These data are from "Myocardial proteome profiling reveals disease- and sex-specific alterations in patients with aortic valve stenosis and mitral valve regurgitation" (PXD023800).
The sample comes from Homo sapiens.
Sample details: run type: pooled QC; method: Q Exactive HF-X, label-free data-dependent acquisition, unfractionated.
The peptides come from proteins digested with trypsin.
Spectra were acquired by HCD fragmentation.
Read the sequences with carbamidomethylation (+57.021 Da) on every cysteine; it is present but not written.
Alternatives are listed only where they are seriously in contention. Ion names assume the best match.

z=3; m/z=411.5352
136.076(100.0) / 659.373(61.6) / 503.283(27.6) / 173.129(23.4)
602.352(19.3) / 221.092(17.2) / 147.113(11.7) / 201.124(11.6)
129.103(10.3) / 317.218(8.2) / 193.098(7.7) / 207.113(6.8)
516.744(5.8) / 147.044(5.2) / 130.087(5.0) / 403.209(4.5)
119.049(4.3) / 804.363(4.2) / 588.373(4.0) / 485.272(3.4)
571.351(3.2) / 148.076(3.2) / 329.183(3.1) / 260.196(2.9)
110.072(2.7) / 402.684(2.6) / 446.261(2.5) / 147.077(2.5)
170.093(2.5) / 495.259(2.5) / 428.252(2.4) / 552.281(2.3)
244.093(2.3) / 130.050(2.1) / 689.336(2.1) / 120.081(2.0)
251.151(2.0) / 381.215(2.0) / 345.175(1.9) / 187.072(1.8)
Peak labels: 147.113 is y1, 552.281 is y4, 689.336 is y5, 345.175 is y5++, 804.363 is y6, 402.684 is y6++, 516.744 is y8++, 201.124 is b2, 129.103 is y1-H2O, 130.087 is y1-NH3, 147.077 is y2-NH3++, 173.129 is a2, 110.072 is immonium H, 136.076 is immonium Y
First choice: SLDIDHNQYK
Posterior probability: 0.99
PTMs: none
Elemental formula: C53H81N15O19
Mass error: +0.4 ppm
Bond coverage: 5 of 9
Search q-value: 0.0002
Termini: one end was not made by the enzyme